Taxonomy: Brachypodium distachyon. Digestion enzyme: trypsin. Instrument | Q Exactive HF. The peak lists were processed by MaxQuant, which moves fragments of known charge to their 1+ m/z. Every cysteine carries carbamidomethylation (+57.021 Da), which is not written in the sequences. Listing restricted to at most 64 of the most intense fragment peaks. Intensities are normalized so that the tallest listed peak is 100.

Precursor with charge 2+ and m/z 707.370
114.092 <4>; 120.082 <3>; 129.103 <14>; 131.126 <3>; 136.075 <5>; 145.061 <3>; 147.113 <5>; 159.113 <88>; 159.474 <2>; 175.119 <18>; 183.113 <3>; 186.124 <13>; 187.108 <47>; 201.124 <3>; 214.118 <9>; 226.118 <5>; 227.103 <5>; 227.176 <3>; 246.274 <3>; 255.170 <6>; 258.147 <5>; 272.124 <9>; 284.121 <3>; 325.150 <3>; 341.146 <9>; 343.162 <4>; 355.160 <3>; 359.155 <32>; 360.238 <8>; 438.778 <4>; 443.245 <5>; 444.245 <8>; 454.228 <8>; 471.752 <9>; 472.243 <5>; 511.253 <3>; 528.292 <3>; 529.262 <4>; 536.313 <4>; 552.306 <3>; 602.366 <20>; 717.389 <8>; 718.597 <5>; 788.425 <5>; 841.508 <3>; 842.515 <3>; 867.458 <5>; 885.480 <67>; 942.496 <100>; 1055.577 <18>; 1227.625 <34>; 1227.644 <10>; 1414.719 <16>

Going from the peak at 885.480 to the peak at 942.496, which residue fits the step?
Taking the difference yields 57.016, in agreement with glycine (G), residue mass 57.021.

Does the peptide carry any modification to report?
The answer is no.

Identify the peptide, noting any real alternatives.
1) SVGDLGPADLEGKR, 99%

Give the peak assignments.
159.113 a2
175.119 y1
186.124 int(GK)
187.108 b2
226.118 b3-H2O
272.124 int(VGD)
341.146 b4-H2O
343.162 int(GDLG)
359.155 b4
360.238 y3
443.245 y8 2+
444.245 a5
454.228 b5-H2O
471.752 y9 2+
472.243 b5
511.253 b6-H2O
528.292 y10 2+
529.262 b6
602.366 y5
717.389 y6
788.425 y7
867.458 y8-H2O
885.480 y8
942.496 y9
1055.577 y10
1227.625 y12

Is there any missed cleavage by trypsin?
Missed cleavage count: 1; located after K13.

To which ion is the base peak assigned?
m/z 942.496, ion y9, the last 9 residues (GPADLEGKR), charge 1+.

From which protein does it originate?
Phosphoglycerate kinase (LOC100831948, I1HI25), residues 79 to 92.

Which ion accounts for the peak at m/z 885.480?
m/z 885.480: y8, the last 8 residues (PADLEGKR), charge 1+.